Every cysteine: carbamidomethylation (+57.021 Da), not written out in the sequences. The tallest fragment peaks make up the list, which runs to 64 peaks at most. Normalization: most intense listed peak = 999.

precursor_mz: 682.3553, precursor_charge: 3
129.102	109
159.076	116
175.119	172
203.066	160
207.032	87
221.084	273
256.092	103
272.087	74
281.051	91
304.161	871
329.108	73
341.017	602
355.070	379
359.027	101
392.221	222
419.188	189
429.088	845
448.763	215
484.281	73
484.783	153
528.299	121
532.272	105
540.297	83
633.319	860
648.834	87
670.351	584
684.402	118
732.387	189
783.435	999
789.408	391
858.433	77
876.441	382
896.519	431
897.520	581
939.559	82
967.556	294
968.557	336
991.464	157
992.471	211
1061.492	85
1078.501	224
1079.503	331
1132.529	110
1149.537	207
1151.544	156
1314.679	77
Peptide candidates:
1. RPVTTDLLASDSGVTIDER (prob. 99%)
Mods: none
Mass error: +0.2 ppm
Explained intensity: 60%
Backbone bonds with an ion: 13 of 18
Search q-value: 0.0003
Neutral mass: 2044.044 Da
Residues the ladder does not order: R1-D6
Ion assignments:
- internal AS, 159.076
- y1, 175.119
- internal SD, 203.066
- y2, 304.161
- b7++, 392.221
- y3, 419.188
- b8++, 448.763
- b9++, 484.281
- y4, 532.272
- y5, 633.319
- b6, 670.351
- y6, 732.387
- b7, 783.435
- y7, 789.408
- y8-H2O, 858.433
- y8, 876.441
- b8, 896.519
- a9, 939.559
- b9, 967.556
- b9 M+1, 968.557
- y9, 991.464
- y10, 1078.501
- y11, 1149.537

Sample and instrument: Metaproteomic analysis of biological traces recovered from historical garments to identify proteins from humans, microbes and other organisms. Thirteen textile samples were analysed. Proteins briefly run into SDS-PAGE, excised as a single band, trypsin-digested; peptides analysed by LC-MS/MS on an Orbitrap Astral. Sample conditions: material: biological traces on historical clothing; extract: SDS-PAGE single band, trypsin digest. Proteolysis was carried out with trypsin. The spectra were recorded on Orbitrap Astral.